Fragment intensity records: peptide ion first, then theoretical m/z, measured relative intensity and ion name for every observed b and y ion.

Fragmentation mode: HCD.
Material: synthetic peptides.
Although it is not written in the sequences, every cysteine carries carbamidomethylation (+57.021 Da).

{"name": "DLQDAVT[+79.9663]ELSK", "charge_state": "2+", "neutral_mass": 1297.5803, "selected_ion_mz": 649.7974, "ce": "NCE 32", "data": [[147.113, 729, "y1"], [229.118, 999, "b2"], [234.145, 539, "y2"], [347.229, 350, "y3"], [357.177, 230, "b3"], [472.204, 190, "b4"], [476.271, 230, "y4"], [657.286, 180, "y5"], [827.391, 320, "y7"], [942.418, 729, "y8"]]}

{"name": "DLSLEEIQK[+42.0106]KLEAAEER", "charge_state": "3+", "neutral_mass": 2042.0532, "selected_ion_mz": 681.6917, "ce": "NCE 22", "data": [[229.118, 180, "b2"], [304.162, 20, "y2"], [316.150, 90, "b3"], [429.234, 30, "b4"], [433.204, 30, "y3"], [473.254, 60, "y8^2+"], [504.241, 70, "y4"], [558.306, 70, "y9^2+"], [575.278, 140, "y5"], [613.835, 130, "b10^2+"], [622.336, 100, "y10^2+"], [670.377, 50, "b11^2+"], [678.878, 120, "y11^2+"], [687.320, 30, "b6"], [704.321, 130, "y6"], [734.898, 90, "b12^2+"], [743.399, 240, "y12^2+"], [770.417, 60, "b13^2+"], [800.404, 40, "b7"], [805.935, 10, "b14^2+"], [807.920, 519, "y13^2+"], [817.405, 40, "y7"], [864.462, 310, "y14^2+"], [907.978, 999, "y15^2+"], [928.462, 10, "b8"], [1098.568, 40, "b9"], [1226.663, 10, "b10"]]}

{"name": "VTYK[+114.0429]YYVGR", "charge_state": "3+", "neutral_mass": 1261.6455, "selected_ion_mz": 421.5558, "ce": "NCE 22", "data": [[166.108, 50, "y3^2+"], [175.119, 40, "y1"], [201.123, 340, "b2"], [232.140, 460, "y2"], [247.640, 120, "y4^2+"], [303.666, 100, "b4^2+"], [329.171, 50, "y5^2+"], [331.209, 999, "y3"], [364.187, 10, "b3"], [385.198, 80, "b5^2+"], [450.240, 220, "y6^2+"], [466.729, 50, "b6^2+"], [494.272, 839, "y4"], [516.263, 10, "b7^2+"], [531.772, 899, "y7^2+"], [582.296, 450, "y8^2+"], [606.325, 110, "b4"], [657.336, 569, "y5"], [769.388, 180, "b5"], [899.473, 90, "y6"], [932.451, 110, "b6"]]}

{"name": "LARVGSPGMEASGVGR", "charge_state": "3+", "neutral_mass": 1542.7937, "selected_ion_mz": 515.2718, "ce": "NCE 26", "data": [[175.119, 20, "y1"], [185.128, 10, "b2"], [232.140, 140, "y2"], [238.135, 50, "y5^2+"], [273.653, 20, "y6^2+"], [331.209, 70, "y3"], [338.175, 20, "y7^2+"], [341.206, 10, "b7^2+"], [369.716, 140, "b8^2+"], [388.230, 539, "y4"], [403.695, 50, "y8^2+"], [435.237, 260, "b9^2+"], [440.298, 20, "b4"], [475.262, 999, "y5"], [480.732, 200, "y10^2+"], [497.319, 20, "b5"], [499.758, 549, "b10^2+"], [535.277, 260, "b11^2+"], [546.299, 959, "y6"], [578.793, 90, "b12^2+"], [584.352, 350, "b6"], [607.303, 20, "b13^2+"], [675.342, 659, "y7"], [680.344, 20, "y14^2+"], [715.862, 20, "y15^2+"], [738.426, 809, "b8"], [863.404, 100, "y9"], [869.466, 450, "b9"], [998.509, 150, "b10"], [1069.546, 40, "b11"]]}

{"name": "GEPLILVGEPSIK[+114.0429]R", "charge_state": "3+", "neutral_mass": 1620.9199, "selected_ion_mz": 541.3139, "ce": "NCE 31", "data": [[175.119, 50, "y1"], [187.071, 300, "b2"], [265.674, 20, "y3^2+"], [284.124, 40, "b3"], [357.716, 999, "y5^2+"], [397.208, 50, "b4"], [417.257, 120, "y2"], [500.283, 20, "y8^2+"], [510.292, 70, "b5"], [530.341, 140, "y3"], [556.825, 30, "y9^2+"], [613.367, 60, "y10^2+"], [617.373, 250, "y4"], [623.376, 90, "b6"], [714.426, 749, "y5"], [718.435, 120, "y12^2+"], [722.445, 180, "b7"], [843.468, 40, "y6"], [900.490, 360, "y7"], [999.558, 140, "y8"], [1112.642, 110, "y9"], [1225.726, 30, "y10"]]}